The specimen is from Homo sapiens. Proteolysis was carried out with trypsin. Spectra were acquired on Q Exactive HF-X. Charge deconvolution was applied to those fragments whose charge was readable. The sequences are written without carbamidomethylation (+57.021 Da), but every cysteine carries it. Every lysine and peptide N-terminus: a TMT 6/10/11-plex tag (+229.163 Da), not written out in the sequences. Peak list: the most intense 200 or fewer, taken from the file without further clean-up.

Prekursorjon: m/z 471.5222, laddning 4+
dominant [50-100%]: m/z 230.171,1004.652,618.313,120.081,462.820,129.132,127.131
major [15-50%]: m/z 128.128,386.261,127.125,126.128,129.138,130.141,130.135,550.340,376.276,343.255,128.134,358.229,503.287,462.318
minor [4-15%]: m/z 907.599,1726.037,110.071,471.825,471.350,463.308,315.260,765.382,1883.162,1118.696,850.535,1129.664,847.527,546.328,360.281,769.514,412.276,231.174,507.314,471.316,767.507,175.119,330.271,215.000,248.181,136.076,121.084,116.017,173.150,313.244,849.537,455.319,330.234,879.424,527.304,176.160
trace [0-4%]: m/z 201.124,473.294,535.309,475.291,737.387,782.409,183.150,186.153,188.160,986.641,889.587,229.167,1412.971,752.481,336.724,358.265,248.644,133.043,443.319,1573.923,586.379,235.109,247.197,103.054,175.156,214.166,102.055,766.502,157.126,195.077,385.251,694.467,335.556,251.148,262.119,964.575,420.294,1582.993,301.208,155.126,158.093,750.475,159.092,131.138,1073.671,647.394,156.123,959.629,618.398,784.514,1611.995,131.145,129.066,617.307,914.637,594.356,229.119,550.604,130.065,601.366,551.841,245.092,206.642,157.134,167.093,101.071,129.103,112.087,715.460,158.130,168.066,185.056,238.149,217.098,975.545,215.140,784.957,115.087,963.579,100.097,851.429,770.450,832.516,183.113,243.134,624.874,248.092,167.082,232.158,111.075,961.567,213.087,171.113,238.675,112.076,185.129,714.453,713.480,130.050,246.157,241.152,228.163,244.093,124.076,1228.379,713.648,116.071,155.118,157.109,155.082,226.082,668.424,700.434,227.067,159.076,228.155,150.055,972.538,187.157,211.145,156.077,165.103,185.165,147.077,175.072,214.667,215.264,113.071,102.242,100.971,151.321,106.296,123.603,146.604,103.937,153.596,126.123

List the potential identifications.
LCDFNPKSSK
Posterior probability: 99%

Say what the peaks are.
120.081 imm. F
121.084 imm. F iso1
126.123 tag reporter
126.128 tag reporter
127.125 tag reporter
127.131 tag reporter
128.128 tag reporter
128.134 tag reporter
129.132 tag reporter
129.138 tag reporter
130.135 tag reporter
130.141 tag reporter
131.138 tag reporter
131.145 tag reporter
133.043 imm. C(cam)
147.077 internal SS-28
175.072 internal SS
230.171 whole tag
231.174 whole tag iso1
232.158 y2^2+
262.119 internal FN
315.260 a1
335.556 y5^3+
343.255 b1
358.265 y1-18
376.276 y1
455.319 internal PK
463.308 y2
475.291 a2
503.287 b2
550.340 y3
618.313 b3
624.874 y7-17^2+
737.387 a4
765.382 b4
851.429 a5
879.424 b5
889.587 y4-18
907.599 y4
986.641 y5-18
1004.652 y5
1118.696 y6